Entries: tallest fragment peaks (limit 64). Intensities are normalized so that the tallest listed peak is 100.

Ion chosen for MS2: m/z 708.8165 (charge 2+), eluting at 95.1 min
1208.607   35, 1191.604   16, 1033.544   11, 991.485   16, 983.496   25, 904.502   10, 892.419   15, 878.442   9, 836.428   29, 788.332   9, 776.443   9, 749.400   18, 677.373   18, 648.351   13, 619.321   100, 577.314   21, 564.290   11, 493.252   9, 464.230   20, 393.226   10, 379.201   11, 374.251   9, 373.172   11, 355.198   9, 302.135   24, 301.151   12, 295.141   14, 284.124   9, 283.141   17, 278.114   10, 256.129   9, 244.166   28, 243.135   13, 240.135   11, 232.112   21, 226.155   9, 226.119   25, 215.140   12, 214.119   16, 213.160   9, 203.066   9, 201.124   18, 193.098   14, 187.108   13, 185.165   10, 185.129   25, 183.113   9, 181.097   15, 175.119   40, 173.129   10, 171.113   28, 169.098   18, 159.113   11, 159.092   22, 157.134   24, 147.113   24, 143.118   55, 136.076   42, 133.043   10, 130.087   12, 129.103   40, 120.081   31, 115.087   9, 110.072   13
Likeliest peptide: LAEEWDYMTMK (55%); other (45%)
Observed mass: 1415.618 Da
Annotation:
129.103 → y1-H2O
130.087 → y1-NH3
136.076 → Y immonium
147.113 → y1
157.134 → a2
159.092 → W immonium
185.129 → b2
379.201 → y3
788.332 → y6

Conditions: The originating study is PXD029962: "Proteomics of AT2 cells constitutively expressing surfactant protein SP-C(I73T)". Organism of origin: Mus musculus. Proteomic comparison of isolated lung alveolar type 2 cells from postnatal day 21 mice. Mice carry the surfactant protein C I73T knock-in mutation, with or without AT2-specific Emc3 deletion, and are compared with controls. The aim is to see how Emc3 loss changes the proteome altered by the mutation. The sample: strain: C57BL/6J; material: isolated lung alveolar type 2 cells; genotype: Sftpc I73T knock-in with Emc3 deletion in AT2 cells (I73T/CreERT;Emc3 flox/flox). Digestion enzyme: trypsin. Measured on Q Exactive HF (HCD).